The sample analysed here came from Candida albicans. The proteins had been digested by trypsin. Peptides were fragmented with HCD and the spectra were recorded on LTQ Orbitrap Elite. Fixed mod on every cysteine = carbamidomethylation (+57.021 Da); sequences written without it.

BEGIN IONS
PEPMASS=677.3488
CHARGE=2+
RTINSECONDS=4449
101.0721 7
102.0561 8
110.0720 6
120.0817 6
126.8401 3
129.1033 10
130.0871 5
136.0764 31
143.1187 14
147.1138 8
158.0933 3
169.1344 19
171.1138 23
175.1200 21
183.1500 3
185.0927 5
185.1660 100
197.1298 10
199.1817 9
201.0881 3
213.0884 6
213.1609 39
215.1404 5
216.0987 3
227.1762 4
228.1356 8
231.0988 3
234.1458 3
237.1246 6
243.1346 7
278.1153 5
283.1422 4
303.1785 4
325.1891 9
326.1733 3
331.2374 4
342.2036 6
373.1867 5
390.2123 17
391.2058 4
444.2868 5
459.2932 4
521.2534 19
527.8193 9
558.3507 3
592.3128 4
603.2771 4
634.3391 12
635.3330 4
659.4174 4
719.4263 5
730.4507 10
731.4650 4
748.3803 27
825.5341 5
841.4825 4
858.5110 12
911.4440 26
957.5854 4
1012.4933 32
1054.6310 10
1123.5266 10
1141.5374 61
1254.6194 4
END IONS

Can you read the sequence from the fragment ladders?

For the precursor at m/z 677.3488 in charge state 2+, the neutral mass is 1352.683 Da.

y-ion ladder, read starting at the C-terminus, from H2O plus a proton (19.018):
y1 175.1200: +156.1022 = R
y2 303.1785: +128.0585 = Q
y3 390.2123: +87.0338 = S
y4 521.2534: +131.0411 = M
y5 634.3391: +113.0857 = L/I
y6 748.3803: +114.0412 = N
y7 911.4440: +163.0637 = Y
y8 1012.4933: +101.0493 = T
y9 1141.5374: +129.0441 = E
y10 1254.6194: +113.0820 = L/I
Subtract the last y ion from the whole peptide (MH+): 99.07 = V

The b ladder begins at 1.007 (a proton) and is read from the N-terminus:
b2 213.1609: +212.1536 = a gap consistent with L/I + V
b3 342.2036: +129.0427 = E

The peptide VIETYNLMSQR is the match, with a theoretical mass of 1352.676 Da. The masses do not tell L from I, so that choice is not read from the ladders.

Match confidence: very high
Ion assignments:
  185.1660 a2
  1141.5374 y9
  213.1609 b2
  1012.4933 y8
  136.0764 Y immonium
  748.3803 y6
  911.4440 y7
  175.1200 y1
  521.2534 y4
  390.2123 y3
  634.3391 y5
  1123.5266 y9-H2O
  102.0561 E immonium
  228.1356 NL internal
  243.1346 IE internal
  101.0721 Q immonium
  342.2036 b3
  213.0884 ET-H2O internal
  278.1153 YN internal
  373.1867 y3-NH3
  215.1404 IE-CO internal
  303.1785 y2
  1254.6194 y10
  158.0933 y1-NH3
  216.0987 SQ internal
  231.0988 ET internal